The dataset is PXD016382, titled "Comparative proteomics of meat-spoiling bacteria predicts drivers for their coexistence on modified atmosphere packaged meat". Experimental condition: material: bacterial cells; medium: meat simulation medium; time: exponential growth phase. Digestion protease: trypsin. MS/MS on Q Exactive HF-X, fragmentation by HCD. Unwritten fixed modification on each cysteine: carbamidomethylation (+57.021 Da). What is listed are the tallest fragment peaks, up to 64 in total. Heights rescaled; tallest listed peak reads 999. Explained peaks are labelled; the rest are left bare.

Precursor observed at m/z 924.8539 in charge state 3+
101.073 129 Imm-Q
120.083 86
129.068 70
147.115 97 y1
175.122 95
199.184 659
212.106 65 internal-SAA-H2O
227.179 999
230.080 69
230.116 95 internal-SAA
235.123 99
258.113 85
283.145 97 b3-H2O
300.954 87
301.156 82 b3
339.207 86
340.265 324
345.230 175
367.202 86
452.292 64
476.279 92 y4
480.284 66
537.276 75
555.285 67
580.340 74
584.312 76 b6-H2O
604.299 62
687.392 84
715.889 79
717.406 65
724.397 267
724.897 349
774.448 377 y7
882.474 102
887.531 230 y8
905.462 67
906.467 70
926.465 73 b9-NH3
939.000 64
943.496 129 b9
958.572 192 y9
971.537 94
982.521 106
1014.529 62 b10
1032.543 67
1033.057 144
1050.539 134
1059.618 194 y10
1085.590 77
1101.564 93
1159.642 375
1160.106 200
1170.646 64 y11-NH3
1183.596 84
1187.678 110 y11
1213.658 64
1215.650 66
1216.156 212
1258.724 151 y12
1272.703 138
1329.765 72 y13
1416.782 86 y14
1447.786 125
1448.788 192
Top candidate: ATQTSLQNVATQLSAAQTALGQLDTLK
Chance of being right: 90%
Runners-up: nothing close
Modifications: none
Calculated monoisotopic mass: 2771.4665 Da
Precursor mass error: +26.4 ppm
Stretches of unproven order: A1-Q3, T4-V9, T11-L13, G21-L23, D24-L26